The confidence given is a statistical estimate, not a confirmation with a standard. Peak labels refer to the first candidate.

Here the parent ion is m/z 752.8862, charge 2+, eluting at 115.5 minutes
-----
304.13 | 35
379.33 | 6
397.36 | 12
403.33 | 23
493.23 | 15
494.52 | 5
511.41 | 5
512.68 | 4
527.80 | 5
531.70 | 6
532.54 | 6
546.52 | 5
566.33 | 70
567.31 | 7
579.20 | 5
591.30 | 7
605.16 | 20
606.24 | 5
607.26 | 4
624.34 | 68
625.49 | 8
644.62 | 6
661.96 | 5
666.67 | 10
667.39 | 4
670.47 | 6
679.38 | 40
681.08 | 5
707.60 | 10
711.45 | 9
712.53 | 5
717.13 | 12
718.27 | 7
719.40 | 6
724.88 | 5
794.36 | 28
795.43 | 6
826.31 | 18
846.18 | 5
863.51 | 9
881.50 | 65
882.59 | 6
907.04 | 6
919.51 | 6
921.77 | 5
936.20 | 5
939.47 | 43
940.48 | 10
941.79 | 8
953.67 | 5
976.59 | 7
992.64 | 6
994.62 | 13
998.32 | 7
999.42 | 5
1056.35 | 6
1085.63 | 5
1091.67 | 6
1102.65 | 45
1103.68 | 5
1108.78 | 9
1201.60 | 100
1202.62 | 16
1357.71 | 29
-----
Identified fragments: y2 +RE 304.13 | y3 +V 403.33 | y4 +Y 566.33 | y5 +L 679.38 | y6 +D 794.36 | y7 +S 881.50 | y8 +L 994.62 | y9 +N 1108.78 | y10^2 +T 605.16 | y11^2 +L 661.96 | b4 397.36 | b5 +N 511.41 | b6 +L 624.34 | b7 +S 711.45 | b8 +D 826.31 | b9 +L 939.47 | b10 +Y 1102.65 | b11 +V 1201.60 | b12 +R 1357.71 | y7-H2O 863.51 | y8-H2O 976.59 | y9-NH3 1091.67 | b4-H2O 379.33 | b5-H2O 493.23 | b10-NH3 1085.63 | y4 iso1 567.31 | b6 iso1 625.49 | b7 iso1 712.53 | y6 iso1 795.43 | y7 iso1 882.59 | b9 iso1 940.48 | b10 iso1 1103.68 | b11 iso1 1202.62
Top candidate: [Gln->pyro-Glu]-QALTNLSDLYVRE
Estimated confidence: confident, 99%
Mods: cyclisation to pyroglutamate on the N-terminus | Calculated monoisotopic mass: 1503.7569 Da | Mass error: +0.6 ppm | Intensity explained: 80% | Bond coverage: 11 of 12 | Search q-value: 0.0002 | From protein: Probable 26S proteasome regulatory subunit rpn6 (rpn6, Q9P7S2) | Precursor neutral mass: 1503.758 Da | Stretches of unproven order: Q1-A2

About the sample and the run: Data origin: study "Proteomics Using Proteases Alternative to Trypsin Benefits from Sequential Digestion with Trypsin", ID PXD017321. Source organism: Schizosaccharomyces pombe OY26. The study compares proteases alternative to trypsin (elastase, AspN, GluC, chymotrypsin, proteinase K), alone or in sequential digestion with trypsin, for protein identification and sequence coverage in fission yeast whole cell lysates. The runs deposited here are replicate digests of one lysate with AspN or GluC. Recorded for this sample: strain: oy26; material: whole cell lysate; extract: in-gel digest with GluC. Digestion of the proteins employed Glu-C. Fragmentation by CID; spectra measured on LTQ Orbitrap Elite. Fragment tolerance: 0.5 m/z.